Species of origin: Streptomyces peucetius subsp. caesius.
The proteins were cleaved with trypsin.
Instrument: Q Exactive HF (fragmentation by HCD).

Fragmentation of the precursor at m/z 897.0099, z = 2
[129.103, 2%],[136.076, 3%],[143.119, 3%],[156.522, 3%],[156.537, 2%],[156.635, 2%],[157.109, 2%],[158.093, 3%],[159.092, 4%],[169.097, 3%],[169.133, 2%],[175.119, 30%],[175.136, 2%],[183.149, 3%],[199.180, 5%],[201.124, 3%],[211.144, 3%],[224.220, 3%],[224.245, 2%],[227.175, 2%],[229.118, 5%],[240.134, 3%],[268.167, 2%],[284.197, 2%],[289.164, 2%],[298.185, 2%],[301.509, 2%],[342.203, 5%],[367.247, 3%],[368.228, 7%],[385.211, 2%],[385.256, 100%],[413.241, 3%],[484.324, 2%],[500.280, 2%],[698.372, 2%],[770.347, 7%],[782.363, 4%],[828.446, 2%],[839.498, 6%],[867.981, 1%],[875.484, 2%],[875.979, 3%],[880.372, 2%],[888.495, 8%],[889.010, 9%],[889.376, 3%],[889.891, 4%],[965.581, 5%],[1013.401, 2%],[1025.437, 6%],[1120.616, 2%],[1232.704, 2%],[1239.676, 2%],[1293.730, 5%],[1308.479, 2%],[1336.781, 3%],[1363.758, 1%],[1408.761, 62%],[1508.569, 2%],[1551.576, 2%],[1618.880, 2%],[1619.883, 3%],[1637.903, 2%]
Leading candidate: DILAMGARPVAVVDPLR, 0.85; else DIIAMGARPVAVVDPLR, 0.15
Mass error: +1.3 ppm
Backbone bonds with an ion: 8 of 16
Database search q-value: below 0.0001
Observed mass: 1792.005 Da
What each peak is (top candidate): y3 385.256 | b14 1408.761 | y1 175.119 | parent-NH3 2+ 888.495 | y3-NH3 368.228 | y16 2+ 839.498 | b13 1293.730 | internal IL-CO 199.180 | y9 965.581 | b3 342.203 | b2 229.118 | b4 413.241 | a2 201.124 | internal PL 211.144 | y3-H2O 367.247 | internal PL-CO 183.149 | y1-NH3 158.093 | b16 isotope 1619.883 | y12-NH3 1232.704 | y1-H2O 157.109 | internal IL 227.175 | b16 1618.880 | b8 828.446 | internal PVA 268.167 | internal AVVD 385.211 | y4 500.280 | y13-NH3 1363.758